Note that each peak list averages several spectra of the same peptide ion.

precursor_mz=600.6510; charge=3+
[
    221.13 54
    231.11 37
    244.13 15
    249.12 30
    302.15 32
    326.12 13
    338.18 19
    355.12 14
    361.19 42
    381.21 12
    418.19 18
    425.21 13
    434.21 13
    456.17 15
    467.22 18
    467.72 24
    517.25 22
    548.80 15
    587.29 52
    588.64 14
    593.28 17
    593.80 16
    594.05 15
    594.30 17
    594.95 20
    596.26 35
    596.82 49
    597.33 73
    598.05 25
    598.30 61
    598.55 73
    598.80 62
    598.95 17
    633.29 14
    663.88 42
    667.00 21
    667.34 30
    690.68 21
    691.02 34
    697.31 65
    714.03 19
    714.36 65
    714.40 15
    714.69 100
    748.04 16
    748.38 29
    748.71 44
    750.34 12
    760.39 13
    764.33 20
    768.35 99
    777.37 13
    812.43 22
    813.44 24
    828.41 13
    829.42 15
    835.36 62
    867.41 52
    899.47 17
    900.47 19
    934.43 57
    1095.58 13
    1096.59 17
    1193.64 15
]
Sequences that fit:
1. EDQTPLILIQDGDSKK (low)
Ions assigned: 777.37 = y7; 663.88 = y12^2; 714.40 = y13^2 +T; 517.25 = y5-NH3; 355.12 = b3-H2O; 456.17 = b4-H2O; 900.47 = prec^2

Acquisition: The origin of the sample is Zea mays. The data were collected using CID fragmentation.